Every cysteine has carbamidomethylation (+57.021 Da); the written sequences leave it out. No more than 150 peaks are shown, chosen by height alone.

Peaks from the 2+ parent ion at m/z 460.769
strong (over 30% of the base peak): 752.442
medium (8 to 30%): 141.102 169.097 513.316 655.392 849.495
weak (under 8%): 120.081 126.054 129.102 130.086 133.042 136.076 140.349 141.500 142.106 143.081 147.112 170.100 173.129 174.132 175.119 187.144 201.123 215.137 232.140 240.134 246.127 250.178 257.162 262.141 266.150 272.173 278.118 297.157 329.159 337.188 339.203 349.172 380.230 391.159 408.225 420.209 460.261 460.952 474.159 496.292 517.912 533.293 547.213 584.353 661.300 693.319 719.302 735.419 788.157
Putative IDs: {"APPAAPAGLR": 0.99}
Modifications: none; Molecular formula: C41H69N13O11; Source protein: Fibronectin type-III domain-containing protein 3a isoform X1 (LOC113501482, A0A7E5WE53); Protein's organism: Trichoplusia ni; Observed mass: 919.523 Da; Order not shown by the fragments: P6-L9
Annotated peaks: {"141.102": "a2", "142.106": "a2 isotope", "143.081": "internal AA", "169.097": "b2", "170.100": "b2 isotope", "175.119": "y1", "240.134": "internal PAA", "257.162": "y5++", "266.150": "b3", "297.157": "internal APAG", "337.188": "b4", "339.203": "internal PAGL", "380.230": "a5", "408.225": "b5", "496.292": "y5-NH3", "513.316": "y5", "584.353": "y6", "655.392": "y7", "735.419": "y8-NH3", "752.442": "y8", "849.495": "y9"}

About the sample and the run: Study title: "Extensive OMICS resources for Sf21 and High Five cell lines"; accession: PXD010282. The study covers Spodoptera frugiperda and Trichoplusia ni. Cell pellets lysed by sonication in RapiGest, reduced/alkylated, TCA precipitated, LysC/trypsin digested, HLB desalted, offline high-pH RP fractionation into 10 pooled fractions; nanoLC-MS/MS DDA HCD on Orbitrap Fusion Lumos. Cleaved with trypsin. Multiply charged fragments may be listed at their singly charged m/z, since the data were charge-deconvoluted.